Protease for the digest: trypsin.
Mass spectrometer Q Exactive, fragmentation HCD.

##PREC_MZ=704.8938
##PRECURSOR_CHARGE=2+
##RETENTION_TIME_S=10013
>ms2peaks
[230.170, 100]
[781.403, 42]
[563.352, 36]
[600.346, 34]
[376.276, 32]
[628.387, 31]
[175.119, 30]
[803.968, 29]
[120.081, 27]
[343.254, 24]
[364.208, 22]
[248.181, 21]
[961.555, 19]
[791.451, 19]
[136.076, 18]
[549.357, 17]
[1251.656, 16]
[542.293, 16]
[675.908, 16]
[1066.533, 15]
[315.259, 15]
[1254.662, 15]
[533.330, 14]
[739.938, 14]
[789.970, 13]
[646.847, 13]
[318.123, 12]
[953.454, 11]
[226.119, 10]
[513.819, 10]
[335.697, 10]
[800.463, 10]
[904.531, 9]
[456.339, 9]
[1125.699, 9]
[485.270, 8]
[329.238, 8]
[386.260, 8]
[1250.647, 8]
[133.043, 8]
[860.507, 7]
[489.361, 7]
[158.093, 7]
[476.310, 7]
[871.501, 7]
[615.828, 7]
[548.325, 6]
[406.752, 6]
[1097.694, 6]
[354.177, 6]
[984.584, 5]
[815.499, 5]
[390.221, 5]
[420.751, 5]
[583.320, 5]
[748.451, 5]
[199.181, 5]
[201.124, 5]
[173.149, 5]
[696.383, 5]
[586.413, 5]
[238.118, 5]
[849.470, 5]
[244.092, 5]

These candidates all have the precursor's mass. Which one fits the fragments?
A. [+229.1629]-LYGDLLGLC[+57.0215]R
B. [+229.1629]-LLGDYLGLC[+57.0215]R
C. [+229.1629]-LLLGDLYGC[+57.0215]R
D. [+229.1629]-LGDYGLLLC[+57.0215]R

B = [+229.1629]-LLGDYLGLC[+57.0215]R. Matches (b and y ions) = 6 for A, 10 for B, 5 for C and 4 for D.

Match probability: 99%
Identified fragments:
133.043  imm(C(cam))
136.076  imm(Y)
158.093  y1-NH3
175.119  y1
230.170  tag ion
315.259  a1
318.123  y2-NH3
343.254  b1
456.339  b2
628.387  b4
696.383  precursor-NH3 2+
781.403  y6
791.451  b5
904.531  b6
953.454  y8
961.555  b7
1066.533  y9